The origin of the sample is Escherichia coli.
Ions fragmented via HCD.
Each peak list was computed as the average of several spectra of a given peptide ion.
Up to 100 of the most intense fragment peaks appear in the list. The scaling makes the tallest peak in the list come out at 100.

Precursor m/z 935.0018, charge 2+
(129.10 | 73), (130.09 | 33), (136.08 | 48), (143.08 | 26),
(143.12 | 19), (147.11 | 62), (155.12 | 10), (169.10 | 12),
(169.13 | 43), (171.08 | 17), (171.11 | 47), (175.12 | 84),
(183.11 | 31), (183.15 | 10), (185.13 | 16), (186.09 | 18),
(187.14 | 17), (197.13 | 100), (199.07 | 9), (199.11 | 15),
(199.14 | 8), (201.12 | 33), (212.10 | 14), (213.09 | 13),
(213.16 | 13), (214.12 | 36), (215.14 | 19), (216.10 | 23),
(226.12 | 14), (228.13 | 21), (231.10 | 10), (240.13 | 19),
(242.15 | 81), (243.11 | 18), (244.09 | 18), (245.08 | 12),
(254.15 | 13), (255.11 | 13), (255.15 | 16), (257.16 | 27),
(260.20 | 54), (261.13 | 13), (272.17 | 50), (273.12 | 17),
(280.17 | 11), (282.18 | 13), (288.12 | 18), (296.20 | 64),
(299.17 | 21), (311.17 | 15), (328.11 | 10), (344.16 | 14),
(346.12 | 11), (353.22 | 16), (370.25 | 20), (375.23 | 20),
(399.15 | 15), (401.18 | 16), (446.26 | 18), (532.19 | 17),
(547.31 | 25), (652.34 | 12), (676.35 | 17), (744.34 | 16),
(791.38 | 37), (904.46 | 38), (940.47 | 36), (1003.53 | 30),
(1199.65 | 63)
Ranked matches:
1. IGVGAGNTPVVIDETADIK	almost certain, 99%
Molecular formula: C81H137N21O29
Monoisotopic mass: 1867.9891 Da
Cleavages seen: 11 of 18
Order not fixed by the main ion series: I1-G2, V3-T8, P9-V10
Peak labels:
y1-18	129.10
y1-17	130.09
a2	143.12
y1	147.11
b2	171.11
GAG internal	186.09
GVG internal	214.12
VGA internal	228.13
AGN internal	243.11
GNT-18 internal	255.11
y2	260.20
GNT internal	273.12
TAD internal	288.12
PVV internal	296.20
DET-18 internal	328.11
AGNT internal	344.16
DET internal	346.12
y3	375.23
y4	446.26
y5	547.31
b8-18	652.34
y6	676.35
y7	791.38
y8	904.46
y9	1003.53
y11	1199.65